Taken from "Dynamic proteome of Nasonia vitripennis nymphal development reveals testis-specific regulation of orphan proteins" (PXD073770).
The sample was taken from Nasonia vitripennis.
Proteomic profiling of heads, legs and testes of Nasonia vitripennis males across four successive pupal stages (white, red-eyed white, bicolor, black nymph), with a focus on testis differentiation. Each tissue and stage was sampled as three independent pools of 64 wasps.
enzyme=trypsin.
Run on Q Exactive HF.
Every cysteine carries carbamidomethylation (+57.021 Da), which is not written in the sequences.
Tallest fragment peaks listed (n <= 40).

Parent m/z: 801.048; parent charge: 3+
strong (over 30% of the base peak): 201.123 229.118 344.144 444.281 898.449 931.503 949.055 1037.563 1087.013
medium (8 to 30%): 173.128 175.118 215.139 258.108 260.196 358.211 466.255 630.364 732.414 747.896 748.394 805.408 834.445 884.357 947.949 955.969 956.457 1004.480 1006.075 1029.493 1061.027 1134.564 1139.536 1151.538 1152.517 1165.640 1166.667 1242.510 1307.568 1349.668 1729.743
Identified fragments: 260.20 [y2]; 444.28 [y4]; 630.36 [y5]; 834.45 [y7]; 931.50 [y8]; 466.26 [y8^2]; 747.90 [y12^2]; 805.41 [y13^2]; 898.45 [y14^2]; 955.97 [y15^2]; 1029.49 [y16^2]; 1087.01 [y17^2]; 1151.54 [y18^2]; 229.12 [b2]; 344.14 [b3]; 1307.57 [b10]; 201.12 [a2]; 748.39 [y12^2 isotope]
Peptide matches:
#1 VEDFDWDRPFYPGFWPSLK (high, 99%)
Modified residues: none | Theoretical neutral mass: 2400.1215 Da | Bonds covered: 13 of 18 | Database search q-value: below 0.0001 | Protein: Uncharacterized protein (100118565, A0A7M6UW47)